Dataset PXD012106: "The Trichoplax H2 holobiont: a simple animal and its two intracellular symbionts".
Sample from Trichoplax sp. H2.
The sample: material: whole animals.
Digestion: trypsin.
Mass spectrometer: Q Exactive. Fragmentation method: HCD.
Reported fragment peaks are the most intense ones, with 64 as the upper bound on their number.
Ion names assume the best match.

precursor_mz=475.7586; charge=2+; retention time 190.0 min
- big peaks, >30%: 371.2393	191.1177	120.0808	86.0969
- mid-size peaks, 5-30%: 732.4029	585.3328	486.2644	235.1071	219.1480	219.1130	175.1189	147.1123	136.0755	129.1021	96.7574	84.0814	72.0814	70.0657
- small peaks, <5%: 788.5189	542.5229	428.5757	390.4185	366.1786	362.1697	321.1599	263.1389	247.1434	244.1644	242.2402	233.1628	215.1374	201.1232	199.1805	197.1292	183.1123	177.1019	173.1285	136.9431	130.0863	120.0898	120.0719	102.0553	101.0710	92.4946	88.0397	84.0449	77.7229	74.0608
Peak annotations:
P immonium	70.0657
V immonium	72.0814
D immonium	88.0397
F immonium	120.0808
y1	175.1189
a2	191.1177
int(PV)	197.1292
b2	219.1130
int(FV-CO)	219.1480
int(FV)	247.1434
int(FVD)	362.1697
b3	366.1786
y3	371.2393
y4	486.2644
y5	585.3328
y6	732.4029
Candidates:
1. FAFVDPVR, 99%
Modifications: none
Elemental formula: C46H67N11O11
Theoretical neutral mass: 949.5022 Da
Mass error: +0.5 ppm
Intensity explained: 67%
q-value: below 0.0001
From protein: FYVE-type domain-containing protein (TRIADDRAFT_62050, B3SCP5)
Measured neutral mass: 949.503 Da
Residues the ladder does not order: F1-A2, P6-V7